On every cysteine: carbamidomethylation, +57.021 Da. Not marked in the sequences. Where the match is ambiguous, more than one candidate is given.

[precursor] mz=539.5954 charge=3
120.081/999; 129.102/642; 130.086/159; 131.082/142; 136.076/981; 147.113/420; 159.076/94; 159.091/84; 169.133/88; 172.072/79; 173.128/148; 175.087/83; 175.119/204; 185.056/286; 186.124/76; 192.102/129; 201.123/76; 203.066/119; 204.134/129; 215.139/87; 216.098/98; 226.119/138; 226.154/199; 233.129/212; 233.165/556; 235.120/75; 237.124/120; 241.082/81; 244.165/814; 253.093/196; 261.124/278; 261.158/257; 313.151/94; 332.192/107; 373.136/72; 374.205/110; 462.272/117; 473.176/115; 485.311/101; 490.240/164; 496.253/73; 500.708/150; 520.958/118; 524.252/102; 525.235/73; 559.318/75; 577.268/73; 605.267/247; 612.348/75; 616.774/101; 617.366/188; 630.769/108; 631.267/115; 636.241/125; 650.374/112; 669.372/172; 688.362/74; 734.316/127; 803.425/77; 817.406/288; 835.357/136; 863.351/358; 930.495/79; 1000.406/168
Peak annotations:
  147.11 y1 +K
  244.17 y2 +P
  617.37 y5 +PYL
  490.24 b4
  605.27 b5 +D
  734.32 b6 +E
  863.35 b7 +E
  1000.41 b8 +H
  500.71 b8++
  630.77 b10++ +PY
  129.10 y1-H2O
  130.09 y1-NH3
  226.15 y2-H2O
  835.36 a7
  233.13 int(PY-CO)
  235.12 int(HP)
  261.12 int(PY)
  374.21 int(PYL)
  120.08 immonium F
  136.08 immonium Y
  631.27 b10++ isotope
Interpretation: RAFDDEEHPYLPK
Probability correct: 99%
Chemical formula: C73H105N19O23 | Theoretical neutral mass: 1615.7631 Da | Precursor mass error: +0.8 ppm | Matched intensity: 55% | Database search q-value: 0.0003 | Observed mass: 1615.764 Da | Stretches of unproven order: R1-D4, P9-Y10

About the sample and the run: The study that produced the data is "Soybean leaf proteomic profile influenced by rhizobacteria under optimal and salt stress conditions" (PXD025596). Taxonomy: Glycine max. Sample details: material: leaf; setting: growth chamber, vermiculite; time: 28 days after planting. The peptides result from digestion with trypsin. Data acquired on Q Exactive HF.